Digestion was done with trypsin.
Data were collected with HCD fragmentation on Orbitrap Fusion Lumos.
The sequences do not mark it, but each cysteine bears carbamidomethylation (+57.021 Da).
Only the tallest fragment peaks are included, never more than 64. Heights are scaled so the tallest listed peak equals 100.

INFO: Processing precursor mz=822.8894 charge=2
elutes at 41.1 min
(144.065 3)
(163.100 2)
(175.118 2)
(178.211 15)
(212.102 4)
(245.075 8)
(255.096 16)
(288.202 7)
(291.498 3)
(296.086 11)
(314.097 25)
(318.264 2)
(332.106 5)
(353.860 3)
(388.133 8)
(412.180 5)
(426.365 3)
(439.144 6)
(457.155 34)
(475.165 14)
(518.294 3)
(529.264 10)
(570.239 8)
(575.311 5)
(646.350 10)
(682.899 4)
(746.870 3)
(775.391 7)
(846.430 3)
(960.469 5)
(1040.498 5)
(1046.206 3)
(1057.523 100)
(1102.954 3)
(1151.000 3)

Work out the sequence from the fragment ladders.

The uncharged mass of the precursor at m/z 822.8894 (2+) is 1643.764 Da.

y ladder as read from the C-terminus, with water plus a proton (19.018) as the base:
y1 175.118: +156.100 = R
y2 288.202: +113.084 = L/I
y4 518.294: +230.092 = a gap that could be E + T, or M + V
y5 575.311: +57.017 = G
y6 646.350: +71.039 = A
y7 775.391: +129.041 = E
y8 846.430: +71.039 = A
y9 960.469: +114.039 = N
y10 1057.523: +97.054 = P
Step from the last y ion to MH+: 587.25 = a gap (residues unknown)

b ions: N-terminus first, starting mass one proton (1.007):
b1 144.065: +143.058 = T with the terminal +42.01
b3 388.133: +244.068 = a gap that could be D + E
b4 475.165: +87.032 = S

Given the precursor mass, the b ion at 475.165 and the y ion at 1057.523 break bonds that are 113.09 apart: L/I

Reading, N- to C-terminus: [Acetyl]-T<gap 244.068>SLPNAEAG<gap 230.092>LR (unresolved stretches are given as masses). I and L are not distinguished.

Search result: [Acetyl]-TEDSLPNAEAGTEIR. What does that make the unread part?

244.068: ED, 244.070 by calculation
230.092: TE, 230.090 by calculation
The whole peptide comes to 1643.764 Da, against 1643.764 measured.

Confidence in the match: 99%
Assignments:
1057.523 → y10+
457.155 → b4-H2O+
314.097 → int. EDS-H2O
255.096 → b2-H2O+
475.165 → b4+
646.350 → y6+
529.264 → y10++
388.133 → b3+
570.239 → b5-H2O+
245.075 → int. ED
288.202 → y2+
775.391 → y7+
960.469 → y9+
575.311 → y5+
332.106 → int. EDS
412.180 → int. PNAE
1040.498 → y10-NH3+
212.102 → int. PN
518.294 → y4+
846.430 → y8+
144.065 → b1+
175.118 → y1+